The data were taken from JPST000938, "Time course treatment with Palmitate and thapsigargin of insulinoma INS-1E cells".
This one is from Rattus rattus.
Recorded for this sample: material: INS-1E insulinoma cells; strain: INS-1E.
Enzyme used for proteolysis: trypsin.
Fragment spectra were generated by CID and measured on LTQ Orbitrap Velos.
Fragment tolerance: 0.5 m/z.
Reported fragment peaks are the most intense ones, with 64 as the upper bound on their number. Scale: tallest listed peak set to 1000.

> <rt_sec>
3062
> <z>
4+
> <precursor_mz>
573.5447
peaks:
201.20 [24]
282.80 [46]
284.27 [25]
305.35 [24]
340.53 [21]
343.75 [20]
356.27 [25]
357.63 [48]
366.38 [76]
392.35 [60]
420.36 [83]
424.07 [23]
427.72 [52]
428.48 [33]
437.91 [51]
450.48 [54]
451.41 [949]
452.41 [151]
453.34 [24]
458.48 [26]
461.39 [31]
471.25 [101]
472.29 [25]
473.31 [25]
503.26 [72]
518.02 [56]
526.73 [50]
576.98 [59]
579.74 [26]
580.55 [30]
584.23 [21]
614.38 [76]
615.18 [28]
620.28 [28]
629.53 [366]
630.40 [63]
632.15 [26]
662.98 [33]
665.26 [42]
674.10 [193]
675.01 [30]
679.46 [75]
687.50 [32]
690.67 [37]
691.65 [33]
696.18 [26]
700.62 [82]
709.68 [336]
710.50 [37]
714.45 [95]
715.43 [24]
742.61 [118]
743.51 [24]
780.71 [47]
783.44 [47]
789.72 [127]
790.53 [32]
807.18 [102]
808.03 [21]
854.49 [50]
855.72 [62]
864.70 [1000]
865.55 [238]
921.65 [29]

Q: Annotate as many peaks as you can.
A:
864.70	b12++
451.41	y1
629.53	b8++
709.68	y10++
674.10	y9++
452.41	y1 isotope
789.72	y11++
742.61	b10++
807.18	b11++
714.45	b3
420.36	b1
700.62	y10-H2O++
679.46	y3
392.35	a1
715.43	b3 isotope

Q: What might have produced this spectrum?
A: [iTRAQ8plex]-DM[Oxidation]FC[Carbamidomethyl]AGRVPEEDLK[iTRAQ8plex]
Confidence: near certain
Alternatives: none

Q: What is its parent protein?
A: T-complex protein 1 subunit eta (Cct7, A0A8I6AR12, Rattus norvegicus), residues 307 to 320; the same sequence is also encoded elsewhere (other genes: 1).

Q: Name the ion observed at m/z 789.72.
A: m/z 789.72 is identified as y11++, representing the last 11 residues (CAGRVPEEDLK), charge 2+.